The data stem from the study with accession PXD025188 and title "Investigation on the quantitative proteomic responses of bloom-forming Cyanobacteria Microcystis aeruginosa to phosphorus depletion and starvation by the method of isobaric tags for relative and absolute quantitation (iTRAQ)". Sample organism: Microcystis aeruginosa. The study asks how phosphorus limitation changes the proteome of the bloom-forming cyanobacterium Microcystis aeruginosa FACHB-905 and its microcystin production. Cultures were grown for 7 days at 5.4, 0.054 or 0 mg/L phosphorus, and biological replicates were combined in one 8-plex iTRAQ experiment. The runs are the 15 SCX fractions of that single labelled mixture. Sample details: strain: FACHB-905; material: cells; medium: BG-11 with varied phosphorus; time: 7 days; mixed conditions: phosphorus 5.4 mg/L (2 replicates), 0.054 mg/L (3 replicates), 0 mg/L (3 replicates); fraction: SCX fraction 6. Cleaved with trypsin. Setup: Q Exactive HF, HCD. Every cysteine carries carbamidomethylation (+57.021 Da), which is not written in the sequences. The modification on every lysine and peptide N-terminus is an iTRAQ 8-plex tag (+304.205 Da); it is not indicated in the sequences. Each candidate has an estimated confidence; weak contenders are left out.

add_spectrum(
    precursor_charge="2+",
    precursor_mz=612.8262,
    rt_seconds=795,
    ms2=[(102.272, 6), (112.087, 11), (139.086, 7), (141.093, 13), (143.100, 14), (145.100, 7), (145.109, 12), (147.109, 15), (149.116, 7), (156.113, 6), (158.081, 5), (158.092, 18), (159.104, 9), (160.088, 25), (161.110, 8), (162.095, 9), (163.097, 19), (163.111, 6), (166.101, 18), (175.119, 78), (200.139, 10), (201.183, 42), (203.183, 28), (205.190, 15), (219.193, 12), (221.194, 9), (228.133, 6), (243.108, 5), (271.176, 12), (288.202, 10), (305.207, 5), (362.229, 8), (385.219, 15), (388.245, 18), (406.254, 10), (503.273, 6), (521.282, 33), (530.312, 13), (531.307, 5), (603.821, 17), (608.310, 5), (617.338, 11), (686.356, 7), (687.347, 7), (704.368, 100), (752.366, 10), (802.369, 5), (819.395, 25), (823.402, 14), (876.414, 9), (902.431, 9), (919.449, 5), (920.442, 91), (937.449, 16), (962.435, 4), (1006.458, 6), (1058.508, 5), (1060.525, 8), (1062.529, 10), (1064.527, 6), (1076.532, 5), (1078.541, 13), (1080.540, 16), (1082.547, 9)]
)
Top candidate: TDSSGANLR (confidence 0.99)
PTMs: only the fixed ones
Elemental formula: C42[13C]7H85N16[15N]O19
Calculated mass: 1223.6413 Da
Precursor error: -2.8 ppm
Protein: Uncharacterized protein (MAE_52050, B0JXY9)
Position in protein: 118-126
Measured neutral mass: 1223.638 Da
Order taken from the database: none
Fragment ions:
R-NH3 immonium 112.09
y(1)-NH3 158.09
y(1) 175.12
internal-NL-CO 200.14
internal-NL 228.13
internal-GAN 243.11
y(2)-NH3 271.18
y(2) 288.20
y(3)-NH3 385.22
b(1) 406.25
b(2)-H2O 503.27
b(2) 521.28
y(5) 530.31
p-H2O^2 603.82
b(3) 608.31
y(6) 617.34
y(7)-H2O 686.36
y(7)-NH3 687.35
y(7) 704.37
b(5) 752.37
y(8)-NH3 802.37
y(8) 819.40
b(6) 823.40
b(7)-H2O 919.45
b(7)-NH3 920.44
b(7) 937.45